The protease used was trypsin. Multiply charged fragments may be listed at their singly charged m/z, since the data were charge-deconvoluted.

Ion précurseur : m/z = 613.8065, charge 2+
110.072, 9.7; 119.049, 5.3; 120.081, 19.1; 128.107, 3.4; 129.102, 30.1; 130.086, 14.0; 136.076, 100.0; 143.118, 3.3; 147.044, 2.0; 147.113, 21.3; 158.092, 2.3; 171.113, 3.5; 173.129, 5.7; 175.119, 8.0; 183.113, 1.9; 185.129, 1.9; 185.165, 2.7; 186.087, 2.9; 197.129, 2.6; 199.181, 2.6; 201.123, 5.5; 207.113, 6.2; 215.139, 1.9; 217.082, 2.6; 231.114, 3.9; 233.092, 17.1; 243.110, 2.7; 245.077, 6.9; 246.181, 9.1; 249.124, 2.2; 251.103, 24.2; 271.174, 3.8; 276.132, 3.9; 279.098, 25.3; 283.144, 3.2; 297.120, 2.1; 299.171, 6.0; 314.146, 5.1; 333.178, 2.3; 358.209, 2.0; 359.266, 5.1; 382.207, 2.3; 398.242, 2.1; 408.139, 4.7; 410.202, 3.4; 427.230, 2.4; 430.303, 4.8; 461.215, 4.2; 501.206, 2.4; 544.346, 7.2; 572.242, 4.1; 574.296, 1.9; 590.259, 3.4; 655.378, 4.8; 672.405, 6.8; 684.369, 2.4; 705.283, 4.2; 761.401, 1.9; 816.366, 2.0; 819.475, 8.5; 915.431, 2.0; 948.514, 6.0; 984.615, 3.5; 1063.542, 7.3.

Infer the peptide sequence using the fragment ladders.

Charge 2+ and m/z 613.8065 put the neutral mass of the precursor at 1225.598 Da.

y ladder, read from the C-terminal end, beginning with water plus a proton (19.018):
y1 147.113: +128.095 = K
y2 246.181: +99.068 = V
y3 359.266: +113.085 = L/I
y4 430.303: +71.037 = A
y5 544.346: +114.043 = N
y6 672.405: +128.059 = Q
y7 819.475: +147.070 = F
y8 948.514: +129.039 = E
y9 1063.542: +115.028 = D
Remainder from the last y ion to MH+: 163.06 = Y

Reading the b ions from the N-terminus, with a proton (1.007) as the start:
b2 279.098: +278.091 = a gap that fits D + Y, or F + M, or M + M(+15.99) (order open)
b3 408.139: +129.041 = E

The matching sequence is YDEFQNALVK, which has a calculated mass of 1225.598 Da. The ladders do not distinguish L from I.

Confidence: 0.99
Matched peaks:
ion	m/z
imm(F)	120.08
y1-H2O	129.10
y1-NH3	130.09
imm(Y)	136.08
y1	147.11
NA-CO internal	158.09
AL internal	185.13
NA internal	186.09
DE-CO internal	217.08
QN internal	243.11
DE internal	245.08
y2	246.18
a2	251.10
FQ internal	276.13
b2	279.10
NAL internal	299.17
QNA internal	314.15
y3	359.27
NALV internal	398.24
b3	408.14
QNAL internal	427.23
y4	430.30
FQNA internal	461.22
y5	544.35
y6-NH3	655.38
y6	672.41
y7	819.48
y8	948.51
y9	1063.54